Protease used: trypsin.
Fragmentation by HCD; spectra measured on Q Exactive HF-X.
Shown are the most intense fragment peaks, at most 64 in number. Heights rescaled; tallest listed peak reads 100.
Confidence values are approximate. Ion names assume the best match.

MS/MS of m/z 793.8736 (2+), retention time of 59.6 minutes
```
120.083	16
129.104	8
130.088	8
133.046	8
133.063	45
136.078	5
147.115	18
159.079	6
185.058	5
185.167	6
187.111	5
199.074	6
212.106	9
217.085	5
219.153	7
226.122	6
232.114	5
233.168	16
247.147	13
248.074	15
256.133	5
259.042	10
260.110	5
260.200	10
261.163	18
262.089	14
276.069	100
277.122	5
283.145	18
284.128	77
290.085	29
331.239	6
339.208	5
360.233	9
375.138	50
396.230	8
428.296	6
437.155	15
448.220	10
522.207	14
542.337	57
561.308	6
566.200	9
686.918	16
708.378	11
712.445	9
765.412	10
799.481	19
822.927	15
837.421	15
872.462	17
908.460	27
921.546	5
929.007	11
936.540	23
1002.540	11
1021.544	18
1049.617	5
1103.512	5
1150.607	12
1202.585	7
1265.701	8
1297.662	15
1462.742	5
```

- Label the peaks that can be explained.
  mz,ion
448.22,y4
561.31,y5 +I
708.38,y6 +F
837.42,y7 +E
908.46,y8 +A
1021.54,y9 +L
1297.66,y11 +FE
290.09,b2 +C[Carbamidomethyl]E
437.16,b3 +F
566.20,b4 +E
133.05,a1
262.09,a2
120.08,immonium F

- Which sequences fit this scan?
  C[Carbamidomethyl]EFELAEFISGER
Chance of being right: 0.99
Probably co-isolated: DC[Carbamidomethyl]VFLVDTYDTLHSGIPNAIK (3+, m/z 793.41): y1 147.12, y2 260.20, b2 276.07, y3 331.24, b3 375.14, b4 522.21, y5 542.34, y7 712.45, y8 799.48, y9 936.54, y12 1265.70